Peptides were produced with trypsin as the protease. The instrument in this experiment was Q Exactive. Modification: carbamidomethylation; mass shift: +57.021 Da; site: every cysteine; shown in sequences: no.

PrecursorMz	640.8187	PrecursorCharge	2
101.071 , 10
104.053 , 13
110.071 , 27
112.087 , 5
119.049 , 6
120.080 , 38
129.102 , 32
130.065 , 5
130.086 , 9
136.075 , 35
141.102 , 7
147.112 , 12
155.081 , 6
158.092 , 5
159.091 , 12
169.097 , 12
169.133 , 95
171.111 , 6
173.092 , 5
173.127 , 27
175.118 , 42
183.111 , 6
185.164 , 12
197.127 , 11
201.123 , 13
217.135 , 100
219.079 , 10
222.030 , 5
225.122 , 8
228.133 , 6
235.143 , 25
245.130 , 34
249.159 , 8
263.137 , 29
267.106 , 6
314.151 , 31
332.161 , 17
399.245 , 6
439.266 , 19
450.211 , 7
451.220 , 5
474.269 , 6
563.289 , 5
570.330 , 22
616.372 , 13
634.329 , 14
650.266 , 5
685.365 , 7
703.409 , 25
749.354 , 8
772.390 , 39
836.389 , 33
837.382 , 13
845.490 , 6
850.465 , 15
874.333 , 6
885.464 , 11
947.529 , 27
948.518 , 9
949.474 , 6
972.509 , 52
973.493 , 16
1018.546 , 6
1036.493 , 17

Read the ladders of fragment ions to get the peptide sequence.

Precursor at m/z 640.8187 and 2+, hence neutral mass 1279.623 Da.

y-ion ladder, read starting at the C-terminus, from H2O plus a proton (19.018):
y1 175.118: +156.100 = R
y3 450.211: +275.093 = a gap (could be M(+15.99) + Q, in either order)
y4 563.289: +113.078 = L/I
y5 634.329: +71.040 = A
y6 749.354: +115.025 = D
y7 836.389: +87.035 = S
y8 949.474: +113.085 = L/I
y9 1036.493: +87.019 = S
Step from the final y ion to the whole peptide (MH+): 244.14 = a gap (could be F + P, or L/I + M, in either order)

b ladder (N-terminus first), start = proton (1.007):
b2 245.130: +244.123 = a gap (could be F + P, or L/I + M, in either order)
b3 332.161: +87.031 = S

Result: {244.123}SLSDAL{275.093}R, incomplete where a mass is shown. Mass does not tell L from I, so L stands for either.

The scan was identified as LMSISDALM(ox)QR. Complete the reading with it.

The gap of 244.123 is LM, calculated 244.125.
The gap of 275.093 is M(ox)Q, calculated 275.094.
Whole peptide: calculated 1279.626 Da, measured 1279.623.

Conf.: confident
Annotation: 217.135 is a2+; 972.509 is y9-CH4SO+; 175.118 is y1+; 772.390 is y7-CH4SO+; 245.130 is b2+; 836.389 is y7+; 314.151 is b3-H2O+; 570.330 is y5-CH4SO+; 1036.493 is y9+; 332.161 is b3+; 634.329 is y5+; 104.053 is immonium M; 101.071 is immonium Q; 749.354 is y6+; 450.211 is y3+; 949.474 is y8+; 158.092 is y1-NH3+; 112.087 is immonium R-NH3; 563.289 is y4+